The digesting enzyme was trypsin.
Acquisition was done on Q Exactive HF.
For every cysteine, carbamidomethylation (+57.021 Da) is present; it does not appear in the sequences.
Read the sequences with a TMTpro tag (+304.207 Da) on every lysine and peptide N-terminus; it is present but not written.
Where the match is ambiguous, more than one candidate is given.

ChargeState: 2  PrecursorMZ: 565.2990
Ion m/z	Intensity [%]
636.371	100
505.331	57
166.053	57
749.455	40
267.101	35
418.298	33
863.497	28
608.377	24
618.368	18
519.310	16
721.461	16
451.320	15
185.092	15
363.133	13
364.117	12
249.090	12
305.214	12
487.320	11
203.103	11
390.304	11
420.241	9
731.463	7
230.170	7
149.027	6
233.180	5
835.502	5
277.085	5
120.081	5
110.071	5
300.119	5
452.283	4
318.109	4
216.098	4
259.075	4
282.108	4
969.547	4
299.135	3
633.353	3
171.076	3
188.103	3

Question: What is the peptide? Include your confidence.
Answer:
- LSMINTM[+15.9949], probability 99%

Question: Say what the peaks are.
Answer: y1 166.053, y2 267.101, b1 418.298, b2 505.331, b3 636.371, b4 749.455, b5 863.497, y2-CH4SO 203.103, y2-H2O 249.090, y3-H2O 363.133, y3-NH3 364.117, b2-H2O 487.320, a1 390.304, a3 608.377, a4 721.461, a5 835.502, internal-NT-CO 188.103, internal-NT 216.098, intact tag 305.214

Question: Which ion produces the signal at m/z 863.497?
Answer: The peak at m/z 863.497 is the ion b5, which here means the first 5 residues (LSMIN), charge 1+.

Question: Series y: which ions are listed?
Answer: y1 and y2.

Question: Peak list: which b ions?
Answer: b1, b2, b3, b4 and b5.